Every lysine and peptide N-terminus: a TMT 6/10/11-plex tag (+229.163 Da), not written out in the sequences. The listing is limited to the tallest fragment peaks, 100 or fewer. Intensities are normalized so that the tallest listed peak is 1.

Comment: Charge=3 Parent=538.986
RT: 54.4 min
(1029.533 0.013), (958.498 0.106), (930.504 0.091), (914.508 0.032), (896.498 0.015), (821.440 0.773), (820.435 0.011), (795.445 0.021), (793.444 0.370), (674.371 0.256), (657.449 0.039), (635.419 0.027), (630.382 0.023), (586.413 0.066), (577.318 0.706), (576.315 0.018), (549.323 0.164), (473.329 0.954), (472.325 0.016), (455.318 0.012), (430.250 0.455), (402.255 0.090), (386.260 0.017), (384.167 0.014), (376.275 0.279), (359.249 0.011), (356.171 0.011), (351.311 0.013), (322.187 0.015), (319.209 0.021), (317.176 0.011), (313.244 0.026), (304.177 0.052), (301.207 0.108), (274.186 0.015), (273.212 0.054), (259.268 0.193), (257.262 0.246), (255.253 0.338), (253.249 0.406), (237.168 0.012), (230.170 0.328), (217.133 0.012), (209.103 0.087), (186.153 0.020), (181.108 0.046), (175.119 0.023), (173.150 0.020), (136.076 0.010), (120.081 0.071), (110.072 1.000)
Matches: {"AEFPFHAIPK": 0.99}
Mods: only the fixed ones
Chemical formula: C73[13C]8H121N15[15N]2O17
Matched intensity: 79%
Backbone bonds with an ion: 9 of 9
From protein: Acyl-coenzyme A oxidase 4 (KIW84_034160, A0A9D4Y398)
Residues: 81-90
Protein's organism: Pisum sativum
Neutral mass: 1613.936 Da
Interpreted peaks: Imm-H (110.072); y2 (473.329); b5 (821.440); b3 (577.318); b2 (430.250); a5 (793.444); intact tag (230.170); y1 (376.275); b4 (674.371); a3 (549.323); b1 (301.207); b6 (958.498); a6 (930.504); a2 (402.255); int(HA) (209.103); Imm-F (120.081); y3 (586.413); a1 (273.212); int(HA-CO) (181.108); y4 (657.449); int(HAI) (322.187); b7 (1029.533); y2^2 (237.168); y2-H2O (455.318); int(FHA) (356.171); y1-NH3 (359.249)

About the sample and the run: The sample is from Lathyrus oleraceus subsp. oleraceus. Recorded for this sample: material: seed protein isolate. Proteolysis: trypsin. Instrument used: Q Exactive.